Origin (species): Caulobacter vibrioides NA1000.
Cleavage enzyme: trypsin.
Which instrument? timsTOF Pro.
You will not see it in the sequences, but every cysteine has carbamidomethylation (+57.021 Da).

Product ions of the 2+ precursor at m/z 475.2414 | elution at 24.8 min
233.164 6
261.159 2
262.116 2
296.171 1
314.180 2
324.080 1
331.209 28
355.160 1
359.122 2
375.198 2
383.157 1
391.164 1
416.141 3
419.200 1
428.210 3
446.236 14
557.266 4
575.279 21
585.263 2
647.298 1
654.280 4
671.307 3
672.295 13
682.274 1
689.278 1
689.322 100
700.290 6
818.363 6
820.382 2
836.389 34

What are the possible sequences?
LFNEDGVR [almost certain, 99%]

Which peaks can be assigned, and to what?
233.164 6 a_2+
261.159 2 b_2+
262.116 2 unassigned
296.171 1 unassigned
314.180 2 y_3-NH3+
324.080 1 unassigned
331.209 28 y_3+
355.160 1 unassigned
359.122 2 int. NED
375.198 2 b_3+
383.157 1 unassigned
391.164 1 int. FNE
416.141 3 int. NEDG
419.200 1 unassigned
428.210 3 unassigned
446.236 14 y_4+
557.266 4 y_5-H2O+
575.279 21 y_5+
585.263 2 unassigned
647.298 1 unassigned
654.280 4 unassigned
671.307 3 y_6-H2O+
672.295 13 y_6-NH3+
682.274 1 unassigned
689.278 1 unassigned
689.322 100 y_6+
700.290 6 unassigned
818.363 6 unassigned
820.382 2 unassigned
836.389 34 y_7+

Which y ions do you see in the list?
y3, y4, y5, y6 and y7.